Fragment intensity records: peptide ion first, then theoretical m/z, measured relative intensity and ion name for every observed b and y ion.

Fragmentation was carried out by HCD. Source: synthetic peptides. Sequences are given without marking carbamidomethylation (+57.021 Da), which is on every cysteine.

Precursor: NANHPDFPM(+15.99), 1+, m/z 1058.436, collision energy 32
263.11 819 y2
410.17 166 y3
437.19 999 b4
622.25 622 y5
649.27 577 b6
796.34 794 b7

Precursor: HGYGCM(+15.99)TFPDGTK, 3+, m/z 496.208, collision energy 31
147.11 302 y1
195.09 273 b2
259.13 246 y5(2+)
305.18 150 y3
358.15 216 b3
361.62 105 b6(2+)
412.15 168 b7(2+)
415.17 401 b4
517.26 585 y5
575.20 999 b5
664.33 121 y6
722.24 334 b6
823.29 324 b7

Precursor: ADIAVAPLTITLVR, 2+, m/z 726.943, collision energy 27
175.12 20 y1
187.07 18 b2
274.19 10 y2
300.16 339 b3
371.19 446 b4
387.27 10 y3
456.80 88 y8(2+)
470.26 286 b5
488.32 28 y4
492.32 46 y9(2+)
541.30 171 b6
541.85 2 y10(2+)
577.37 4 y11(2+)
601.40 23 y5
633.91 2 y12(2+)
638.35 3 b7
702.45 37 y6
751.43 3 b8
815.53 17 y7
852.48 3 b9
912.59 999 y8
983.62 662 y9
1066.61 1 b11
1082.69 224 y10
1153.73 101 y11
1179.70 1 b12
1266.81 2 y12

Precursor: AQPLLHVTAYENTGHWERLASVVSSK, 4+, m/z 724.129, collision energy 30
147.11 118 y1
200.10 697 b2
234.14 57 y2
321.18 176 y3
410.24 13 b4
420.25 78 y4
466.92 18 y12(3+)
557.63 21 y15(3+)
600.64 15 y16(3+)
606.35 47 y6
631.35 24 y11(2+)
654.99 19 y17(3+)
699.88 45 y12(2+)
712.36 60 y19(3+)
719.87 23 b13(2+)
728.39 116 y13(2+)
745.38 19 y20(3+)
763.39 20 b20(3+)
778.91 67 y14(2+)
791.06 279 y21(3+)
792.40 57 b21(3+)
828.76 124 y22(3+)
835.93 157 y15(2+)
866.45 65 y23(3+)
887.46 50 b24(3+)
898.80 999 y24(3+)
900.46 112 y16(2+)
981.99 149 y17(2+)
1017.51 147 y18(2+)
1068.03 350 y19(2+)
1109.06 25 b19(2+)
1117.56 170 y20(2+)
1186.09 104 y21(2+)

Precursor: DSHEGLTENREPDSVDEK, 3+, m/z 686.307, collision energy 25
147.11 147 y1
276.16 703 y2
340.13 255 b3
391.18 55 y3
469.17 355 b4
526.19 56 b5
570.26 30 b10(2+)
577.28 168 y5
594.78 315 y10(2+)
634.78 103 b11(2+)
639.27 110 b6
659.30 61 y11(2+)
683.31 30 b12(2+)
709.82 178 y12(2+)
740.32 37 b7
740.82 289 b13(2+)
766.37 80 y13(2+)
784.33 58 b14(2+)
789.36 85 y7
794.88 713 y14(2+)
833.87 119 b15(2+)
859.40 699 y15(2+)
869.36 75 b8
891.38 999 b16(2+)
927.93 84 y16(2+)
955.90 185 b17(2+)

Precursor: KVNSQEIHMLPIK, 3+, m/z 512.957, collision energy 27
147.11 786 y1
260.20 108 y2
357.25 340 y3
369.72 434 y6(2+)
426.26 293 y7(2+)
468.75 334 b8(2+)
470.33 167 y4
534.27 706 b9(2+)
557.30 101 b5
590.81 887 b10(2+)
598.33 231 y10(2+)
601.37 307 y5
639.34 500 b11(2+)
655.35 999 y11(2+)
686.35 403 b6
695.88 479 b12(2+)
704.88 660 y12(2+)
738.43 439 y6
799.43 306 b7

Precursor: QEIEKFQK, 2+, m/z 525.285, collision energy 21
147.11 280 y1
258.11 672 b2
452.23 248 b7(2+)
679.38 248 y5
792.46 999 y6
903.46 250 b7